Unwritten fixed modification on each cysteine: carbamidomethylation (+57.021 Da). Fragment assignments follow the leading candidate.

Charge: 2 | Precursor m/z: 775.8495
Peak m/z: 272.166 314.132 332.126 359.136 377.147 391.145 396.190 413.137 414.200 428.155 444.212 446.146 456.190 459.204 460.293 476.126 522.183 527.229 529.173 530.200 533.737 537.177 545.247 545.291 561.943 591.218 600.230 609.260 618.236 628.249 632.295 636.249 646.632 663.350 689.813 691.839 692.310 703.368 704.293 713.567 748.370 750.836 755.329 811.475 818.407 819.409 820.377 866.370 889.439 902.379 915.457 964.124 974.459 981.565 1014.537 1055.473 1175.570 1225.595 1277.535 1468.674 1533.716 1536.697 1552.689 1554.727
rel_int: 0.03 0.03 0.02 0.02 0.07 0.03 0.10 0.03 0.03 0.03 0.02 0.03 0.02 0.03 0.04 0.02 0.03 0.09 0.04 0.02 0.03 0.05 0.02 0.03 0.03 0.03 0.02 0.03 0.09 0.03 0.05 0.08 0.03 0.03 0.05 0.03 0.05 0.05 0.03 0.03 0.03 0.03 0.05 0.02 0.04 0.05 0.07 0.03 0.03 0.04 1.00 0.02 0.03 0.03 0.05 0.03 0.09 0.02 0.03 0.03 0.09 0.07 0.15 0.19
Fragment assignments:
* 359.136 = b4-H2O
* 377.147 = b4
* 391.145 = int(MCV)
* 460.293 = y4
* 537.177 = b5
* 618.236 = b6-H2O
* 636.249 = b6
* 703.368 = y6
* 818.407 = y7
* 915.457 = y8
* 1014.537 = y9
Peptide call: ASSMCVPDQDTAIR, probability 90%
Mods: only the fixed ones
Monoisotopic mass: 1549.6865 Da
Backbone bonds with an ion: 6 of 13
Specificity: one end was not made by the enzyme
Residues the ladder does not order: A1-M4, Q9-D10, T11-R14

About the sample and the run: Organism of origin: Homo sapiens. Proteins were digested with trypsin. Instrument: timsTOF Pro. Fragment peaks have been charge-reduced to 1+ wherever their charge could be determined.